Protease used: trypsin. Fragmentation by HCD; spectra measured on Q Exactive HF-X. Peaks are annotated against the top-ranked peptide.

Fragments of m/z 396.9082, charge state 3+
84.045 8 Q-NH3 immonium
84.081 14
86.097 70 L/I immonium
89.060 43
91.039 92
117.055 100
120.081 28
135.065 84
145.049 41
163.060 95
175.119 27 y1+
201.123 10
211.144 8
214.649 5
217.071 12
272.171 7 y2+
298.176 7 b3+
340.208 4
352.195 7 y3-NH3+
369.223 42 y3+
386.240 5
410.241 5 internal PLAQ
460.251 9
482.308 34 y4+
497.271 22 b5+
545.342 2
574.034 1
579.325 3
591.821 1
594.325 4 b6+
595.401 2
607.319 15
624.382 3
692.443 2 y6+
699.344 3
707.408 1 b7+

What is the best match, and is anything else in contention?
SPLAQPILPPR
Match confidence: very high

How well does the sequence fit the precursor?
The computed m/z is 396.9082; the error is therefore +0.1 ppm.

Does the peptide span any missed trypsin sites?
No missed cleavages.

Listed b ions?
b3, b5, b6 and b7.

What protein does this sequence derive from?
Proline/serine-rich coiled-coil protein 1 (Psrc1, Q9D0P7), residues 189 to 199.